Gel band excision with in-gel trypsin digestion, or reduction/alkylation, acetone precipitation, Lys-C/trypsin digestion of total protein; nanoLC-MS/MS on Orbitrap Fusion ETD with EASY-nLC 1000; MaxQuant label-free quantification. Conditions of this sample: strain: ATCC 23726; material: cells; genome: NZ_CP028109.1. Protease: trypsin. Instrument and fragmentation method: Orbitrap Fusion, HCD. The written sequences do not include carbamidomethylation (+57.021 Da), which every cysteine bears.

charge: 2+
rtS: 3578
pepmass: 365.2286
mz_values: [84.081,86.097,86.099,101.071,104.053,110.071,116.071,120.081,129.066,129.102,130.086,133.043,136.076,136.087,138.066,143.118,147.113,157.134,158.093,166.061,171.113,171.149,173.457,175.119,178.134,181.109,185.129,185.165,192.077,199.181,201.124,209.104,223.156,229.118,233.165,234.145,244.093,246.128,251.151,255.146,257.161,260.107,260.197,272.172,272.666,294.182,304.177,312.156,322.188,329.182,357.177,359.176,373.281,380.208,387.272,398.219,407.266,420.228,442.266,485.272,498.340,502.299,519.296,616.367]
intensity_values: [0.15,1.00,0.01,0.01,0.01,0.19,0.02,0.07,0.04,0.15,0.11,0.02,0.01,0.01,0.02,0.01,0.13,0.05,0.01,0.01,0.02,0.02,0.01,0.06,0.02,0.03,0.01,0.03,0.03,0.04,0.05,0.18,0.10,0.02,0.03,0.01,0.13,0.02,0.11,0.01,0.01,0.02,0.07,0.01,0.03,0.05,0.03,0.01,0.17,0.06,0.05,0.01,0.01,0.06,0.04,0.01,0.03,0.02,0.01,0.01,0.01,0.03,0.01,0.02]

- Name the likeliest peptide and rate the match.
  IGADILK
Conf.: strong, 95%

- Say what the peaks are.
  K-NH3 immonium 84.081, L/I immonium 86.097, y1-H2O 129.102, y1-NH3 130.086, a2 143.118, y1 147.113, b2 171.113, int. GAD 244.093, y2 260.197, a4 329.182, b4 357.177, y3 373.281, y6 616.367

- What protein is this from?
  Glutathione hydrolase proenzyme (ggt, D5REI2), residues 69 to 75.